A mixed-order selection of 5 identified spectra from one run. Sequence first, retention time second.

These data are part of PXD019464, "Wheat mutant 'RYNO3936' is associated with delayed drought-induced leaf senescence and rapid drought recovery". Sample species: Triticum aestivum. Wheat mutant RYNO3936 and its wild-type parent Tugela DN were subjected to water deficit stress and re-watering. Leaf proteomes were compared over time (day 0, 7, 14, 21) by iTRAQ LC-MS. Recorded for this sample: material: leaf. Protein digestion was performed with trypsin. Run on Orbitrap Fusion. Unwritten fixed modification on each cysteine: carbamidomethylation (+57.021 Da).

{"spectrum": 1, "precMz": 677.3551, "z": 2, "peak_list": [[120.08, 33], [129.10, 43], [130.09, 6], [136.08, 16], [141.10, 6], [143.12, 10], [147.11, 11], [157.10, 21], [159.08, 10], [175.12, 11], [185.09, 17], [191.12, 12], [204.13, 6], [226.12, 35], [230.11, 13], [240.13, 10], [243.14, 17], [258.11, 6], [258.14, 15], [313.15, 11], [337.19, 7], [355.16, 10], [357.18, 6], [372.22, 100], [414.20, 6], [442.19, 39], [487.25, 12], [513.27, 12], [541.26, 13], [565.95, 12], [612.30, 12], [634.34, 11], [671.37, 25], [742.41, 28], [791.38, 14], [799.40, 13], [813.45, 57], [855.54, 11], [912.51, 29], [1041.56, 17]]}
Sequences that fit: {"SPQEVAAALDPQK": "near certain"}
Ion assignments: {"372.22": "y_3", "813.45": "y_8", "129.10": "y_1-H2O", "442.19": "b_4", "226.12": "internal-PQ", "912.51": "y_9", "742.41": "y_7", "671.37": "y_6", "157.10": "a_2", "185.09": "b_2", "1041.56": "y_10", "258.14": "y_2-NH3", "230.11": "internal-QE-CO", "541.26": "b_5", "513.27": "a_5", "612.30": "b_6", "487.25": "y_4", "147.11": "y_1", "313.15": "b_3", "355.16": "internal-PQE", "414.20": "a_4", "357.18": "internal-QEV", "258.11": "internal-QE", "130.09": "y_1-NH3"}
Elution time: 66.8 minutes

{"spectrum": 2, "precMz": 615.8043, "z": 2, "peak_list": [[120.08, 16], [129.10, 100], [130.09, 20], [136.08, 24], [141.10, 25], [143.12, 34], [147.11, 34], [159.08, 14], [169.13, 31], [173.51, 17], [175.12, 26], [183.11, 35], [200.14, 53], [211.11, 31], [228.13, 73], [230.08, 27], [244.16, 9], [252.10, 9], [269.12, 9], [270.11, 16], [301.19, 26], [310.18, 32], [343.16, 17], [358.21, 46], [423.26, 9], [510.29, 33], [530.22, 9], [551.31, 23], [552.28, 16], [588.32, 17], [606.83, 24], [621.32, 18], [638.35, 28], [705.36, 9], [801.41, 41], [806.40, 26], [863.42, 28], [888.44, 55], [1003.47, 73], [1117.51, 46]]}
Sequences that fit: {"INDSYQSIYK": "near certain"}
Ion assignments: {"129.10": "y_1-H2O", "1003.47": "y_8", "228.13": "b_2", "888.44": "y_7", "200.14": "a_2", "1117.51": "y_9", "801.41": "y_6", "147.11": "y_1", "510.29": "y_4", "310.18": "y_2", "211.11": "b_2-NH3", "638.35": "y_5", "230.08": "internal-ND", "136.08": "immonium Y", "130.09": "y_1-NH3", "621.32": "y_5-NH3", "343.16": "b_3", "423.26": "y_3"}
Elution time: 58.1 minutes

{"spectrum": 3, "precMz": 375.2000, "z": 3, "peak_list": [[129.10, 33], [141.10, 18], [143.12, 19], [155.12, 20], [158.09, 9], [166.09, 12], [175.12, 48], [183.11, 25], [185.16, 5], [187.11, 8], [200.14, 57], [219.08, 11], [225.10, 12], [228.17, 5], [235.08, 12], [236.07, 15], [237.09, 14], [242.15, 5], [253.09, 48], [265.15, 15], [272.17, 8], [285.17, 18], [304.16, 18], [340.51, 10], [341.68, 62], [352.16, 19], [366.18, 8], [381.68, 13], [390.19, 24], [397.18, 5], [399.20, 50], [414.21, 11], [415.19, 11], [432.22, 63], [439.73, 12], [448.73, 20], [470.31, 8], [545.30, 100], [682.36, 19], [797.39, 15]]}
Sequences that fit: {"NLVDHLQER": "near certain"}
Ion assignments: {"545.30": "y_4", "432.22": "y_3", "341.68": "y_5++", "200.14": "a_2", "399.20": "y_6++", "253.09": "internal-DH", "175.12": "y_1", "390.19": "y_6-H2O++", "448.73": "y_7++", "352.16": "internal-VDH", "682.36": "y_5", "304.16": "y_2", "797.39": "y_6", "225.10": "internal-DH-CO", "439.73": "y_7-H2O++", "414.21": "y_3-H2O", "415.19": "y_3-NH3", "158.09": "y_1-NH3", "366.18": "internal-DHL", "242.15": "internal-LQ"}
Elution time: 54.9 minutes

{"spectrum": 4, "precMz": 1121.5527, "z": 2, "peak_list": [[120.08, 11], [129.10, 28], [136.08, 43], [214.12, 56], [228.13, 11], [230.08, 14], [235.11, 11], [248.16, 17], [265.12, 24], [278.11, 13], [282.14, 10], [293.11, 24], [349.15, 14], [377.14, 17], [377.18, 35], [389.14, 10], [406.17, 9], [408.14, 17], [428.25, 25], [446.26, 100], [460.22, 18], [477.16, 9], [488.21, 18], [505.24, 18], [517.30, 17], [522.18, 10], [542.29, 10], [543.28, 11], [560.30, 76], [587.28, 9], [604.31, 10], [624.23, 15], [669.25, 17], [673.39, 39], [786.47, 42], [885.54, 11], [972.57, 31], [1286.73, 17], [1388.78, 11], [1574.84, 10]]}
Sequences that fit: {"YEDNFDATSNLSVIINPTTK": "near certain"}
Ion assignments: {"446.26": "y_4", "560.30": "y_5", "136.08": "immonium Y", "786.47": "y_7", "673.39": "y_6", "972.57": "y_9", "129.10": "y_1-H2O", "428.25": "y_4-H2O", "265.12": "a_2", "293.11": "b_2", "408.14": "b_3", "669.25": "b_5", "248.16": "y_2", "1286.73": "y_12", "377.14": "internal-DNF", "230.08": "internal-DN", "120.08": "immonium F", "228.13": "internal-NL", "543.28": "y_5-NH3", "885.54": "y_8", "522.18": "b_4", "542.29": "y_5-H2O"}
Elution time: 81.1 minutes

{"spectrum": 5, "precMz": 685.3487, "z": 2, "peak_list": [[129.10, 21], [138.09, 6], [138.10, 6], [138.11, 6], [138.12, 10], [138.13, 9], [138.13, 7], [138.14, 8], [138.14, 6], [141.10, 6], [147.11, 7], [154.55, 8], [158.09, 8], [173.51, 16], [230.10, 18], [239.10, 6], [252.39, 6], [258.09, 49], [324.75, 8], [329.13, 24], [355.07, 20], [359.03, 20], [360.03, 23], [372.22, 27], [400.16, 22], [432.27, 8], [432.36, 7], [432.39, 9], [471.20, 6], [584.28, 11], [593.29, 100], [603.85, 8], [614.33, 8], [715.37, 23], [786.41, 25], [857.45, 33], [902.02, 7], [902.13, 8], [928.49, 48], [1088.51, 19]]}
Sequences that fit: {"LAPCAAATQNPGAK": "near certain"}
Ion assignments: {"593.29": "y_12++", "258.09": "internal-PC", "928.49": "y_10", "857.45": "y_9", "372.22": "y_4", "786.41": "y_8", "329.13": "internal-APC", "715.37": "y_7", "400.16": "internal-APCA", "129.10": "y_1-H2O", "1088.51": "y_11", "230.10": "internal-PC-CO", "584.28": "b_6", "614.33": "y_6", "147.11": "y_1", "471.20": "internal-PCAAA"}
Elution time: 42.3 minutes